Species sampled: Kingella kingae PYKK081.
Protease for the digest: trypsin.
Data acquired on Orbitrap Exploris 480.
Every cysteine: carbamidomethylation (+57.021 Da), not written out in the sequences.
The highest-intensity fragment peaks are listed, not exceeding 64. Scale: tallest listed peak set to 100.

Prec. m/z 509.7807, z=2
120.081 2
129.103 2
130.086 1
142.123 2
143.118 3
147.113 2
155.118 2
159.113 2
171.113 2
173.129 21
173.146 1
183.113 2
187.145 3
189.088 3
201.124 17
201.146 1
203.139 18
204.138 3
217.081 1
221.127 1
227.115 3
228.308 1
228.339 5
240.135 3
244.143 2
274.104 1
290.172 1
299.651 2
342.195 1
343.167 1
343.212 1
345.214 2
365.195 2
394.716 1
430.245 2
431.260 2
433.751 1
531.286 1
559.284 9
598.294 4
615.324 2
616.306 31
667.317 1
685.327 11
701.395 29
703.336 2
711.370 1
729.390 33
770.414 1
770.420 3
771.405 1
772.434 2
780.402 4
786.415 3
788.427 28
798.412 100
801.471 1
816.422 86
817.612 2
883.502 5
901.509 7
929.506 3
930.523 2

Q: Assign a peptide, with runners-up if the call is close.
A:
1) SRVSEGLSLA, confident

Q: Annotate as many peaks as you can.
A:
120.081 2 unassigned
129.103 2 unassigned
130.086 1 unassigned
142.123 2 unassigned
143.118 3 internal GL-CO
147.113 2 unassigned
155.118 2 unassigned
159.113 2 unassigned
171.113 2 internal GL
173.129 21 internal LS-CO
173.146 1 unassigned
183.113 2 internal LS-H2O
187.145 3 unassigned
189.088 3 internal SE-CO
201.124 17 internal LS
201.146 1 unassigned
203.139 18 y2
204.138 3 unassigned
217.081 1 internal SE
221.127 1 unassigned
227.115 3 b2-NH3
228.308 1 unassigned
228.339 5 unassigned
240.135 3 unassigned
244.143 2 b2
274.104 1 internal SEG
290.172 1 y3
299.651 2 b6-H2O²⁺
342.195 1 unassigned
343.167 1 unassigned
343.212 1 b3
345.214 2 unassigned
365.195 2 b7²⁺
394.716 1 unassigned
430.245 2 b4
431.260 2 unassigned
433.751 1 unassigned
531.286 1 a5
559.284 9 b5
598.294 4 b6-H2O
615.324 2 unassigned
616.306 31 b6
667.317 1 unassigned
685.327 11 unassigned
701.395 29 a7
703.336 2 unassigned
711.370 1 unassigned
729.390 33 b7
770.414 1 unassigned
770.420 3 unassigned
771.405 1 unassigned
772.434 2 unassigned
780.402 4 unassigned
786.415 3 unassigned
788.427 28 a8
798.412 100 b8-H2O
801.471 1 unassigned
816.422 86 b8
817.612 2 unassigned
883.502 5 unassigned
901.509 7 a9
929.506 3 b9
930.523 2 unassigned

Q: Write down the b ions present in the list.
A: b2, b3, b4, b5, b6, b7, b8 and b9.

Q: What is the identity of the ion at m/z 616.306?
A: The ion at m/z 616.306 is b6, corresponding to the first 6 residues (SRVSEG), charge 1+.